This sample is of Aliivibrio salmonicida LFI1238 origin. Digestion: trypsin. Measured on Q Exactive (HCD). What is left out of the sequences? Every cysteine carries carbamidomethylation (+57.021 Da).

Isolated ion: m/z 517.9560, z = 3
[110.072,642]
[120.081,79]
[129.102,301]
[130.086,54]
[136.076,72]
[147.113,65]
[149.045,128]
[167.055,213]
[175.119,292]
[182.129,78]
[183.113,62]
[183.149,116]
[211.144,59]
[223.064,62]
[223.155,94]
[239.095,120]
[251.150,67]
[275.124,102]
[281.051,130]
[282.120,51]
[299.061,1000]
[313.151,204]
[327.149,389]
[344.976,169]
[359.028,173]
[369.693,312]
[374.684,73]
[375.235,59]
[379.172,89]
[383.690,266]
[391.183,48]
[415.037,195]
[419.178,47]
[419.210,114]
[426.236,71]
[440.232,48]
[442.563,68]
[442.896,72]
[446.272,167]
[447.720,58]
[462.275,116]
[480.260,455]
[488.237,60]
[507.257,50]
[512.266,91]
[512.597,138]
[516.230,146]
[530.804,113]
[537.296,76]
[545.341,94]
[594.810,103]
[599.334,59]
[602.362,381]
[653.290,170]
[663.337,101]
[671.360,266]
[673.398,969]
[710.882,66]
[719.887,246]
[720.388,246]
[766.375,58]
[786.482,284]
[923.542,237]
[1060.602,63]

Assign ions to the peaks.
175.119  y1
375.235  y3
446.272  y4
545.341  y5
602.362  y6
673.398  y7
786.482  y8
923.542  y9
462.275  y9^2+
1060.602  y10
530.804  y10^2+
599.334  y11^2+
671.360  y13^2+
719.887  y14^2+
480.260  y14^3+
211.144  b2
766.375  b7
383.690  b7^2+
440.232  b8^2+
710.882  y14-H2O^2+
374.684  b7-H2O^2+
183.149  a2
223.155  internal HI-CO
251.150  internal HI
275.124  internal HH
282.120  internal GSH
379.172  internal PGSH
419.178  internal GSHH
516.230  internal PGSHH
653.290  internal PGSHHH
110.072  imm. H
720.388  y14^2+ isotope

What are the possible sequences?
LPGSHHHIAGVASLR (prob. 0.99)